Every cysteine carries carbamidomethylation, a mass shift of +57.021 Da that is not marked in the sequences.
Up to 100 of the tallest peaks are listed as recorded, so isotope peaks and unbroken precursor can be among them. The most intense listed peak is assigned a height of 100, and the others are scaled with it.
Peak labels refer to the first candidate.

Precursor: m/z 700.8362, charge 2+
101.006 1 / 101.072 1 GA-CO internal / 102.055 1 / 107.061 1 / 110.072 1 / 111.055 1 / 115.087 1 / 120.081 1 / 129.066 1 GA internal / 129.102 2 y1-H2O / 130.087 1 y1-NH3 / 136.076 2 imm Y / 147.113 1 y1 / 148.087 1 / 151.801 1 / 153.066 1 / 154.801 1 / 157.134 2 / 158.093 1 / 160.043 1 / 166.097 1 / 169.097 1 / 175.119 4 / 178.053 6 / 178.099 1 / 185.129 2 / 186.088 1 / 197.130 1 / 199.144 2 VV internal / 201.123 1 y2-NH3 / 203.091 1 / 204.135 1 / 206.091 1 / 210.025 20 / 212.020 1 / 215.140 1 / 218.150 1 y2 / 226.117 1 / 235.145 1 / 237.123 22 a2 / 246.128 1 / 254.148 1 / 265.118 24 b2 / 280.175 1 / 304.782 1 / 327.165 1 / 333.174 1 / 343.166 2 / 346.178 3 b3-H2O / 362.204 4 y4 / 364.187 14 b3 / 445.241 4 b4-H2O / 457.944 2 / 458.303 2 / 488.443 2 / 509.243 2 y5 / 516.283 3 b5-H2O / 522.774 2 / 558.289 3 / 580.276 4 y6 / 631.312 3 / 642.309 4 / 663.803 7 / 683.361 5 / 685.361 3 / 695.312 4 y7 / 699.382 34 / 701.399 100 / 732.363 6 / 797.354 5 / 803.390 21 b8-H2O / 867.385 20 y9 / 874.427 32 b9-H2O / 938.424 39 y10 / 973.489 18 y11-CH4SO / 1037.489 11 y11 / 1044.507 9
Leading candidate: TYVVAATDAM[Oxidation]SGAK
Confidence in the match: strong
Modified residues: oxidation on M10
Error: -5.3 ppm
Bonds covered: 10 of 13
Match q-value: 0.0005
Protein: UDP-N-acetylglucosamine transferase subunit ALG14 (CHLRE_16g669950v5, A8JB53)
Protein positions: 74-87
Stretches of unproven order: T1-Y2, A6-T7, S11-G12

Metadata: The sample originates from Chlamydomonas reinhardtii. Lipid droplets were isolated from nitrogen-starved Chlamydomonas reinhardtii wild type and two abhd1 insertional knockout mutants. Label-free proteomics compares the LD protein composition between the mutants and wild type, with three replicates each. Sample conditions: material: isolated lipid droplets; treatment: nitrogen starvation; genotype: abhd1-2 knockout. Digestion enzyme: trypsin. MS/MS acquired on Q Exactive HF.